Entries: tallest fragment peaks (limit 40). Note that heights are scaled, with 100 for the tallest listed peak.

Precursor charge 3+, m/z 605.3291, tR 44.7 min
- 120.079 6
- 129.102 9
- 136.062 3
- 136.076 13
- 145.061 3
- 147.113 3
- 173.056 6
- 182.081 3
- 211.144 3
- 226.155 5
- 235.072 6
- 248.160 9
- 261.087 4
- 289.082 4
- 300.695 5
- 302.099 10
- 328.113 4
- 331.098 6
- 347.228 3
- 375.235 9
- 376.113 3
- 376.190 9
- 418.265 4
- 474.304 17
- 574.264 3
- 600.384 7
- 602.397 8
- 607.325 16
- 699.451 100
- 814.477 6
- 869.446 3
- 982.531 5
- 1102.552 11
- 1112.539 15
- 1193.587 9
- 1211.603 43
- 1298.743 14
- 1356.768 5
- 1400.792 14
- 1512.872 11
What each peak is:
- 147.113: y1+ +K
- 248.160: y2+ +T
- 347.228: y3+ +V
- 418.265: y4+ +A
- 1298.743: y12+
- 1512.872: y14+ +LT
- 173.056: b2+ +DG
- 302.099: b3+ +E
- 129.102: y1-H2O+
- 376.190: b7-H2O++
- 145.061: a2+
Best match: DGELTPRTGEINIAVTK 0.90
Modifications: none
Precursor mass error: +4.0 ppm
Bonds covered: 7 of 16
Source protein: E3 ubiquitin-protein ligase RNF130 (RNF130, Q86XS8)
Observed mass: 1812.965 Da
Residues the ladder does not order: D1-G2, L4-T5, P6-I13

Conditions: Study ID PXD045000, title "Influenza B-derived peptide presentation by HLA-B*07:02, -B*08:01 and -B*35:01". Taxonomy: Homo sapiens. Conditions of this sample: strain: C1R.B*35:01; material: B-lymphoblastoid cells; genotype: transfected with HLA-B*35:01; treatment: uninfected; extract: HLA class I peptides immunopurified with W6/32 antibody; fraction: pool 6. The experiment did not involve protease digestion of the sample. MS used: Q Exactive.